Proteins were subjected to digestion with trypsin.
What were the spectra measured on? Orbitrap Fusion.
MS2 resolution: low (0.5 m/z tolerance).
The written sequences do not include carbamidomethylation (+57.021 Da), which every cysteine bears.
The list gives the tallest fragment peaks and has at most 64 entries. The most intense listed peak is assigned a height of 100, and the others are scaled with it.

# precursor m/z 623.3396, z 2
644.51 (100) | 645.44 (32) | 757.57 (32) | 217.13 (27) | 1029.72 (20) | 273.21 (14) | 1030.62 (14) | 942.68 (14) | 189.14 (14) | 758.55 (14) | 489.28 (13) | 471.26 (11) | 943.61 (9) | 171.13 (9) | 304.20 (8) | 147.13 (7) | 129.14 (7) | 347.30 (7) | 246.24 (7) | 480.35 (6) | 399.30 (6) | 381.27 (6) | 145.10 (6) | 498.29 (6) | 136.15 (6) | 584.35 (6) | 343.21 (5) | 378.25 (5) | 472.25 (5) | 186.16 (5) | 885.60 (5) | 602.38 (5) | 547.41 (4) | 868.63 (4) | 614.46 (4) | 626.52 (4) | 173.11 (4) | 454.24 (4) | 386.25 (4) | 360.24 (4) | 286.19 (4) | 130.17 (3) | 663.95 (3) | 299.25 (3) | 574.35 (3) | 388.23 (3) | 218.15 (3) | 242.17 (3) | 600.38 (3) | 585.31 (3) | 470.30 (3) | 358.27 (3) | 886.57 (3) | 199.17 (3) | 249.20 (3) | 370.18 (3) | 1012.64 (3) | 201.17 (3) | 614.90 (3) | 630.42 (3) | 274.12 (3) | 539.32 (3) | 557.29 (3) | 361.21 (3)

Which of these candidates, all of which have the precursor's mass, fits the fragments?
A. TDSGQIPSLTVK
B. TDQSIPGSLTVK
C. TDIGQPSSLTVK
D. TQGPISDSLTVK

TDSGQIPSLTVK, candidate A. How many b and y ions does each candidate match? 15 for A, 6 for B, 6 for C and 6 for D.

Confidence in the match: 99%
Fragment annotation: {"y1-H2O": 129.14, "y1": 147.13, "a2": 189.14, "b2-H2O": 199.17, "b2": 217.13, "y2": 246.24, "b3-H2O": 286.19, "b3": 304.20, "b4-H2O": 343.21, "y3": 347.30, "b4": 361.21, "b5-H2O": 471.26, "b5": 489.28, "y5": 547.41, "a6": 574.35, "b6-H2O": 584.35, "b6": 602.38, "y6-H2O": 626.52, "y6": 644.51, "y6 iso1": 645.44, "y7": 757.57, "y7 iso1": 758.55, "y8-NH3": 868.63, "y8": 885.60, "y8 iso1": 886.57, "y9": 942.68, "y9 iso1": 943.61, "y10-NH3": 1012.64, "y10": 1029.72, "y10 iso1": 1030.62}